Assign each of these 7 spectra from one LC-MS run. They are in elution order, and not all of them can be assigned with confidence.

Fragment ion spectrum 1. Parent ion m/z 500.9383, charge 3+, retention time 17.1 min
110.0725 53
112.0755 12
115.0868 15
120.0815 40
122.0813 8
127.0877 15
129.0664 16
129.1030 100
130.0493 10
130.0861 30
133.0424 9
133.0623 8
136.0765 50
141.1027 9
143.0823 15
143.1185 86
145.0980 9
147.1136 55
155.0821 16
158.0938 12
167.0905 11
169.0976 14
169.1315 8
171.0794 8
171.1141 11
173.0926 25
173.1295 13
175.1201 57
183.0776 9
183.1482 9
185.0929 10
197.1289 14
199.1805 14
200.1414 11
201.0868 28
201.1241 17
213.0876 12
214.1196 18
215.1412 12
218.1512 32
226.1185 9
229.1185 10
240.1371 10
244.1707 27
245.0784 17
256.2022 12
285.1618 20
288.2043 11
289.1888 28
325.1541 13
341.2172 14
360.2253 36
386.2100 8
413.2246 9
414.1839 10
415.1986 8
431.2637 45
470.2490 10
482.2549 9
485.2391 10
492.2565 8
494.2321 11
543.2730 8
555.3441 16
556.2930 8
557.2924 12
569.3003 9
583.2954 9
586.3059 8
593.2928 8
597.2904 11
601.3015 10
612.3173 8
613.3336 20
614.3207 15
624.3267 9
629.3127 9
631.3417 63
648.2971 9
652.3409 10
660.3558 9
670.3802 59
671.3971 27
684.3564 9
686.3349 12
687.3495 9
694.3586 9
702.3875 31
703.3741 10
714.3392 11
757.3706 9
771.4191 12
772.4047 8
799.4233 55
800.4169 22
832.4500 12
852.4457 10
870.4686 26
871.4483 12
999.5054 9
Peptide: IK[Methyl]VAEDEAEAAAAAK
Reliability: highly likely
Molecular formula: C64H109N17O24 | Precursor mass error: +6.6 ppm
Ions assigned: {"y1-H2O": 129.10, "y1-NH3": 130.09, "y3 2+": 145.10, "y1": 147.11, "y2-H2O": 200.14, "y2-NH3": 201.12, "internal AAA": 214.12, "y2": 218.15, "b2": 256.20, "y3": 289.19, "y4": 360.23, "y5": 431.26, "y7-H2O": 613.33, "y7-NH3": 614.32, "y7": 631.34, "b6": 670.38, "y14 2+": 694.36, "y8": 702.39, "b7": 799.42, "b8-H2O": 852.45, "b8": 870.47, "b9": 999.51}

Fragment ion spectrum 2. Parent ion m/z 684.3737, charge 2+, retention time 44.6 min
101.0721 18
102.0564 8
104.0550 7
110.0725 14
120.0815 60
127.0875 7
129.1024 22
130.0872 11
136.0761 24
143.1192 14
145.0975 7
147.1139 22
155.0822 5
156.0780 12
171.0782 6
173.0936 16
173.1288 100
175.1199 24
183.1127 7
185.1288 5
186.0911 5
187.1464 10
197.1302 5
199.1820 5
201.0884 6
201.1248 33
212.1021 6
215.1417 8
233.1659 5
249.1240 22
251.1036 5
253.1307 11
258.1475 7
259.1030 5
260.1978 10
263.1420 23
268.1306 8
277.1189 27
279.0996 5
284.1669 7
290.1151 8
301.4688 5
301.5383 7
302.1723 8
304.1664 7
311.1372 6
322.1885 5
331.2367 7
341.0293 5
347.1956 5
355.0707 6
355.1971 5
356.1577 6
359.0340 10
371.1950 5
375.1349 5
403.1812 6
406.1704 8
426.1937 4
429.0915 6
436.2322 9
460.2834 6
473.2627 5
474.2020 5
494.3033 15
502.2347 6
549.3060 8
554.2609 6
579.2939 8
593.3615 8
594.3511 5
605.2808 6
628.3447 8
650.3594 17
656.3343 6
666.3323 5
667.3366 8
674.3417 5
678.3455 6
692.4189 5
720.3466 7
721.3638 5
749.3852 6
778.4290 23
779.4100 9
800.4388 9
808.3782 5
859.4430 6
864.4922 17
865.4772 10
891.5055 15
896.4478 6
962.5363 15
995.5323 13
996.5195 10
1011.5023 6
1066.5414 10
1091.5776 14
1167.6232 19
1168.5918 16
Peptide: TVTAMD[Carbamidomethyl]VVYALK
Reliability: more likely than not
Ions assigned: {"immonium M": 104.06, "y1-H2O": 129.10, "y1-NH3": 130.09, "immonium Y": 136.08, "y1": 147.11, "a2": 173.13, "b2-H2O": 183.11, "b2": 201.12, "y2": 260.20, "b3-H2O": 284.17, "b3": 302.17, "y3": 331.24, "b4-H2O": 355.20, "internal D[Carbamidomethyl]VV": 371.20, "internal AMD[Carbamidomethyl]": 375.13, "internal AMD[Carbamidomethyl]V": 474.20, "y4": 494.30, "internal MD[Carbamidomethyl]VV": 502.23, "y5": 593.36, "y7": 864.49, "y8": 995.53, "y10": 1167.62}

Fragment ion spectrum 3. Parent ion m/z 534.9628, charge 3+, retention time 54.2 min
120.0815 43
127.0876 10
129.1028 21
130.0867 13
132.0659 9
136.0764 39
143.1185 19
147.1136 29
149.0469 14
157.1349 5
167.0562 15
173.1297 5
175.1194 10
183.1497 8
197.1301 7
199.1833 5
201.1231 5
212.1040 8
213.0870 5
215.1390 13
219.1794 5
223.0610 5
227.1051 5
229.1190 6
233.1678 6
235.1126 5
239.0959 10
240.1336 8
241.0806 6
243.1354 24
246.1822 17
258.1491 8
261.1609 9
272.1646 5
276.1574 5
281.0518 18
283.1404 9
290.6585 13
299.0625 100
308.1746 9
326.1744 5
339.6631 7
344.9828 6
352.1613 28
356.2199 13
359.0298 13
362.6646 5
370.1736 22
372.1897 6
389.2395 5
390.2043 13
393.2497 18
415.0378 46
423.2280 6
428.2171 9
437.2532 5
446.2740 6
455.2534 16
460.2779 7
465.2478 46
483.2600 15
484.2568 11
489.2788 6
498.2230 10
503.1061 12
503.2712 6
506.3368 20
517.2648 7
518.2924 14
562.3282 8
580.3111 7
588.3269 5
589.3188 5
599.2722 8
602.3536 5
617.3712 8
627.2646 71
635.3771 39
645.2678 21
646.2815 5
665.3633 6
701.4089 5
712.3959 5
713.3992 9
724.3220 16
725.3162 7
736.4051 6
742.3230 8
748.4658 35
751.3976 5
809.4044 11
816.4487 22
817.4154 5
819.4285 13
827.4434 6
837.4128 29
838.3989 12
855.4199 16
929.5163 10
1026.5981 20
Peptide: EEDK[Methyl]EPLIELFVK
Reliability: about even
Could also be: EED[Methyl]KEPLIELFVK, less likely; E[Methyl]EDKEPLIELFVK, less likely; EE[Methyl]DKEPLIELFVK, less likely
Localization is not certain.
Ions assigned, assuming the first: {"immonium F": 120.08, "y1-H2O": 129.10, "y1-NH3": 130.09, "y1": 147.11, "y3 2+": 197.13, "b2-H2O": 241.08, "y2": 246.18, "internal LIE": 356.22, "b6-H2O 2+": 362.66, "internal ELF": 390.20, "y3": 393.25, "b4-H2O": 498.22, "y4": 506.34, "y5-H2O": 617.37, "b5-H2O": 627.26, "y5": 635.38, "b5": 645.27, "b6-H2O": 724.32, "b6": 742.32, "y6": 748.47, "b7-H2O": 837.41, "b7-NH3": 838.40, "b7": 855.42}

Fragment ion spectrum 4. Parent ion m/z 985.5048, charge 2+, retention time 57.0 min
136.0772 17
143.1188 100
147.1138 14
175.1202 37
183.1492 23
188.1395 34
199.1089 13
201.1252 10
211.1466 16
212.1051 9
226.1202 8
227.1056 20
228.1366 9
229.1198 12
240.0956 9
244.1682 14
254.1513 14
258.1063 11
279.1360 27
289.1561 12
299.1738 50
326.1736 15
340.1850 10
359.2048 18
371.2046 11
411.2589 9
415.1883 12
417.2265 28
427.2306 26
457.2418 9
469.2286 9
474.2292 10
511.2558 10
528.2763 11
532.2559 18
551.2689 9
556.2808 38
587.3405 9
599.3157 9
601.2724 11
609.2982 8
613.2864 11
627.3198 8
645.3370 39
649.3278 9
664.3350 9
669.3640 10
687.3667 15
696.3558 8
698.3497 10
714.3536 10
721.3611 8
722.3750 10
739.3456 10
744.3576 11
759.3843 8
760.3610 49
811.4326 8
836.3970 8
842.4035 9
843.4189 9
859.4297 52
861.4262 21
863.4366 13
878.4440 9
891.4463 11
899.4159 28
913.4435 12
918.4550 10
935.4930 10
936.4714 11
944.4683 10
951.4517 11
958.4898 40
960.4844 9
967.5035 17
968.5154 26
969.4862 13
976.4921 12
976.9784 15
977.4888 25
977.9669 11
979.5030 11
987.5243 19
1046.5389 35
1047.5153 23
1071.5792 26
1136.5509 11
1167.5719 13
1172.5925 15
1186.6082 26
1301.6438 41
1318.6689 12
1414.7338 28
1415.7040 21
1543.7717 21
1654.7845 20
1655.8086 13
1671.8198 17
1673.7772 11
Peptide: [Carbamidomethyl]-LQQELDDLVVDLDNQR
Reliability: more likely than not
Ions assigned: {"a1": 143.12, "y1": 175.12, "internal LD-CO": 201.13, "internal LD": 229.12, "b2": 299.17, "y3": 417.23, "b3": 427.23, "y4": 532.26, "b4": 556.28, "y5-H2O": 627.32, "y5": 645.34, "b5": 669.36, "y6": 760.36, "y14 2+": 836.40, "y7-NH3": 842.40, "y7": 859.43, "y15-H2O 2+": 891.45, "b7": 899.42, "y8": 958.49, "precursor-H2O 2+": 976.49, "precursor-NH3 2+": 976.98, "precursor-NH3 2+ isotope": 977.49, "y9": 1071.58, "y10": 1186.61, "y11": 1301.64, "y12": 1414.73, "y13": 1543.77, "y14-NH3": 1654.78, "y14": 1671.82}

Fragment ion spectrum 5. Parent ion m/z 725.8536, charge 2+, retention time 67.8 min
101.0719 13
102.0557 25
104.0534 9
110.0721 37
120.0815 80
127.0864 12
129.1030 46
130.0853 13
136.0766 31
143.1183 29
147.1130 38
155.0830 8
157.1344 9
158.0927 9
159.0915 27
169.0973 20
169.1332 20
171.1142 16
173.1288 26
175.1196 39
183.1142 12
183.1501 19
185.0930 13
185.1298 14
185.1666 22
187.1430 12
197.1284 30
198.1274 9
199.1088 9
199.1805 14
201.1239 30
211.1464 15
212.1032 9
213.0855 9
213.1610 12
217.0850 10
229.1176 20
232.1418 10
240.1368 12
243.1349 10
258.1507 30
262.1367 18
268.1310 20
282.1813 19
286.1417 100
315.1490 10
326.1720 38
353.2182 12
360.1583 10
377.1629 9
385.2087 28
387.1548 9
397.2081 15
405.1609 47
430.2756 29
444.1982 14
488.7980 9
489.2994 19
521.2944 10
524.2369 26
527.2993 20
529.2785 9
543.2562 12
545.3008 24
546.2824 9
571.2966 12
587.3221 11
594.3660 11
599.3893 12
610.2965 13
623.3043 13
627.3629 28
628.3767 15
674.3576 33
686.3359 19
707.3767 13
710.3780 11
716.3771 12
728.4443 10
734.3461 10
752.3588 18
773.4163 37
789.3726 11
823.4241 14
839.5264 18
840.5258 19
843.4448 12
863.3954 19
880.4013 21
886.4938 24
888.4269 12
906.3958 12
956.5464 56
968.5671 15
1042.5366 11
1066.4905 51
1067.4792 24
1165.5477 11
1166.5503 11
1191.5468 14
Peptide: [Formyl]-GSIVWQEVFDDK
Reliability: highly likely
Molecular formula: C66H95N15O22 | Precursor mass error: +10.4 ppm
Ions assigned: {"immonium Q": 101.07, "immonium E": 102.06, "immonium F": 120.08, "y1-H2O": 129.10, "y1-NH3": 130.09, "y1": 147.11, "immonium W": 159.09, "y2": 262.14, "b3-H2O": 268.13, "b3": 286.14, "y3": 377.16, "b4": 385.21, "y4": 524.24, "internal IVWQ": 527.30, "internal VWQE": 543.26, "b5": 571.30, "y5": 623.30, "y6-H2O": 734.35, "y6": 752.36, "y7": 880.40, "y8": 1066.49, "y9": 1165.55, "y9 isotope": 1166.55}

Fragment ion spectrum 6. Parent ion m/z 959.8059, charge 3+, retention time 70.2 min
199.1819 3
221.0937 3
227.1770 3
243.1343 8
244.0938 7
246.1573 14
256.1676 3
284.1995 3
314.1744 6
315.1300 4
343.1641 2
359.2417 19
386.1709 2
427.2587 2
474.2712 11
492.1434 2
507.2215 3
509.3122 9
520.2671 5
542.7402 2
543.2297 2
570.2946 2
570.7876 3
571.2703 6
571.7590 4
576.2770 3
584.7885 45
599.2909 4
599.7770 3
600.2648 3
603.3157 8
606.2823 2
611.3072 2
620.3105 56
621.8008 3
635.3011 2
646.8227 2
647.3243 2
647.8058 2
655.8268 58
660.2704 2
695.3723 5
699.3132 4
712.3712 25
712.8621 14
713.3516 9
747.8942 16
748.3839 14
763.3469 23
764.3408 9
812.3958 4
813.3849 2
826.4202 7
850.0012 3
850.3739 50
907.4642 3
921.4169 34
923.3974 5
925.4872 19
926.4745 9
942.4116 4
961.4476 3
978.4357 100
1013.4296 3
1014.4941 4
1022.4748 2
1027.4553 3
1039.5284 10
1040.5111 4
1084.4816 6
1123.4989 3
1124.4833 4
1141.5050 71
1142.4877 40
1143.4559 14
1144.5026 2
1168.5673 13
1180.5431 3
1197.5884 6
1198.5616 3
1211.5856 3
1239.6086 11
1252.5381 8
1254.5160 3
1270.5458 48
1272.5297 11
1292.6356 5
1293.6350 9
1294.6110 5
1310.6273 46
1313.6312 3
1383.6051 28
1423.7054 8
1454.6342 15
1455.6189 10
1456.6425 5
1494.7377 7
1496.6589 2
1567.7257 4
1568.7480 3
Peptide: ILGPGAGEMVNEAALALEYGASC[Carbamidomethyl]EDIAR
Reliability: almost certain
Molecular formula: C122H197N33O43S2 | Precursor mass error: +9.5 ppm
Ions assigned: {"a2": 199.18, "internal YG": 221.09, "b2": 227.18, "internal LE": 243.13, "internal NE": 244.09, "y2": 246.16, "internal AAL": 256.17, "b3": 284.20, "internal ALE": 314.17, "internal NEA": 315.13, "internal VNE": 343.16, "y3": 359.24, "internal NEAA": 386.17, "internal LALE": 427.26, "y4": 474.27, "internal SC[Carbamidomethyl]ED": 492.14, "b6": 509.31, "internal PGAGEM": 543.23, "y5": 603.32, "b8": 695.37, "y6": 763.35, "b9": 826.42, "y7": 850.37, "b10-H2O": 907.46, "y8": 921.42, "b10": 925.49, "y9": 978.44, "b11": 1039.53, "y10-H2O": 1123.50, "y10-NH3": 1124.48, "y10": 1141.51, "b12": 1168.57, "b13": 1239.61, "y11-H2O": 1252.54, "y11": 1270.55, "b14-H2O": 1292.64, "b14-NH3": 1293.64, "b14": 1310.63, "y12": 1383.61, "b15": 1423.71, "y13": 1454.63, "b16": 1494.74, "y14": 1567.73}

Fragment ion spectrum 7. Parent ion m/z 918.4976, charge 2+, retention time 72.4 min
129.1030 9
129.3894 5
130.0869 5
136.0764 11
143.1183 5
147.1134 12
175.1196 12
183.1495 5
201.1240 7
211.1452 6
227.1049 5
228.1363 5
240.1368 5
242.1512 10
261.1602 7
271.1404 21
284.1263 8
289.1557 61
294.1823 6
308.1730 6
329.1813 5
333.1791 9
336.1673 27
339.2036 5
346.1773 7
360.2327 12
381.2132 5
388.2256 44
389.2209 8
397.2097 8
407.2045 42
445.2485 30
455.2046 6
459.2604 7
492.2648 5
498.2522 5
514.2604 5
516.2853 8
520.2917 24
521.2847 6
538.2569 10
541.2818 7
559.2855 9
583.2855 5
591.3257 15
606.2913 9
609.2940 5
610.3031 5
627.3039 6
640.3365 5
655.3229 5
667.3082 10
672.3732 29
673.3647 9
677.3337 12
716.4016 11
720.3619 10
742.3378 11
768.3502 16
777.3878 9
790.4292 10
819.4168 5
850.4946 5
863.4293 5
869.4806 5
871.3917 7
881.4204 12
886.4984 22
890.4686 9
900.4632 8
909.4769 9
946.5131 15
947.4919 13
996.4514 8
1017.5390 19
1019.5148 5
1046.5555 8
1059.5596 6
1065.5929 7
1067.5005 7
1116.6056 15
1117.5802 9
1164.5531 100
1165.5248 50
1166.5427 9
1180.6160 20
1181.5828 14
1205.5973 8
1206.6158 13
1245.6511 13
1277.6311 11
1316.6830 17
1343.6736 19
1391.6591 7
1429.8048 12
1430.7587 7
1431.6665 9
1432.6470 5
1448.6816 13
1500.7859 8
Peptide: [Formyl]-VAHALAEGLGVIAC[Carbamidomethyl]IGEK
Reliability: more likely than not
Ions assigned: {"y1-H2O": 129.10, "y1-NH3": 130.09, "y1": 147.11, "internal GLG": 228.14, "a3": 308.17, "y3": 333.18, "b3": 336.17, "b4": 407.20, "b5": 520.29, "y10-H2O 2+": 521.28, "b6": 591.33, "y5": 606.29, "y6": 677.33, "b7": 720.36, "b8": 777.39, "b9": 890.47, "precursor-H2O 2+": 909.48, "y9": 946.51, "b10": 947.49, "b11": 1046.56, "y11": 1116.61, "y12": 1245.65, "y13": 1316.68, "y15": 1500.79}

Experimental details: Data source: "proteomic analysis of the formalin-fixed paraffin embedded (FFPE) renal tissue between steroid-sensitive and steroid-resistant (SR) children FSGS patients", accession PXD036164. organism=Homo sapiens. Digestion protease: trypsin. Recorded with HCD fragmentation (instrument: Q Exactive HF).